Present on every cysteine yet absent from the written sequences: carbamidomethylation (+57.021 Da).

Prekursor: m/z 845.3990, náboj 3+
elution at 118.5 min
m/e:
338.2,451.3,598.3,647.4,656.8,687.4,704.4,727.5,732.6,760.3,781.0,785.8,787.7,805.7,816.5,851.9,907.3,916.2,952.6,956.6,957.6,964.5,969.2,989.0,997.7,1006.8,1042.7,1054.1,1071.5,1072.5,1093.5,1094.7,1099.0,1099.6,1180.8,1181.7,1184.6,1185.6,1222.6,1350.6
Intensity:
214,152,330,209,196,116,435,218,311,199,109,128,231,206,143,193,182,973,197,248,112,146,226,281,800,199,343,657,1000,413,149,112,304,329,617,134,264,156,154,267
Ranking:
1) VTNILYEMEEQIDDNEFIYR: almost certain
Calculated monoisotopic mass: 2533.1683 Da | Share of listed intensity explained: 81% | Organism: Mesomycoplasma hyopneumoniae | Measured neutral mass: 2533.175 Da
Assignments: y2 at 338.2, y3 at 451.3, y4 at 598.3, y10 2+ at 656.8, b6-NH3 at 687.4, b6 at 704.4, y5 at 727.5, b12 2+ at 732.6, b13-H2O 2+ at 781.0, y12 2+ at 785.8, b7-NH3 at 816.5, y13 2+ at 851.9, y14 2+ at 916.2, y7 at 956.6, y7 13C at 957.6, b8 at 964.5, b16 2+ at 969.2, y15 2+ at 997.7, b17 2+ at 1042.7, y16 2+ at 1054.1, y8 at 1071.5, y8 13C at 1072.5, b9 at 1093.5, b9 13C at 1094.7, b18 2+ at 1099.0, b19 2+ at 1180.8, y9 at 1184.6, y9 13C at 1185.6, b10 at 1222.6, b11 at 1350.6

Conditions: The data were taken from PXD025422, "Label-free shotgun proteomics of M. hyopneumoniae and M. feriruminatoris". Species in the dataset: Mesomycoplasma hyopneumoniae 232 and Mycoplasma feriruminatoris. Sample details: strain: 232; material: cells; medium: Hayflick medium without glucose with 0.5% sodium pyruvate; time: 48 h growth. Enzymatic digestion was performed using trypsin. Acquisition details: instrument LTQ Orbitrap Velos, fragmentation CID. The fragment scans are low resolution (about ±0.5 m/z).